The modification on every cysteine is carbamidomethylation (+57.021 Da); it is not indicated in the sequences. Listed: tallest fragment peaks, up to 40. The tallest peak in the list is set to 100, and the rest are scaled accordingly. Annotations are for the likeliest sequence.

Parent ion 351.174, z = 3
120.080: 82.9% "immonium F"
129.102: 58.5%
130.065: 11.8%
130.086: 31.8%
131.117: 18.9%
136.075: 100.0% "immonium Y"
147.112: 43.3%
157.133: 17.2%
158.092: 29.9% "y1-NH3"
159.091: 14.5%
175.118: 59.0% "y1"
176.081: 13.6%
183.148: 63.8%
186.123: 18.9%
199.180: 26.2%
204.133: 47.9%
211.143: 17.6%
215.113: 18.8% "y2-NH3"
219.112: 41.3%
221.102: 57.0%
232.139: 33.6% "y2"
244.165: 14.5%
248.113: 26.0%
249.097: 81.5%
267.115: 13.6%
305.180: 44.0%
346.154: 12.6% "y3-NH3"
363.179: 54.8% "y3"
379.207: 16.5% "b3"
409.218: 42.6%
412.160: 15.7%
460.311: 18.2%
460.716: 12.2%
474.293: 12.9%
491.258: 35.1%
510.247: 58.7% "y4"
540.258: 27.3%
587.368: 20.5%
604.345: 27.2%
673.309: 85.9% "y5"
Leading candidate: LQHYFMGR - high
Molecular formula: C48H70N14O11S; Protein match: IQ calmodulin-binding motif-containing protein 1 (Iqcb1, Q8BP00); Location: 490-497; Taxon: Mus musculus

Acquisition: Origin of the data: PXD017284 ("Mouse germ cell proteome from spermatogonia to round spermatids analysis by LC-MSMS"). Source species: Mus musculus. The sample: material: male germ cells; fraction: fraction 5. The protein sample was treated with trypsin for digestion. Measured on Q Exactive HF (HCD).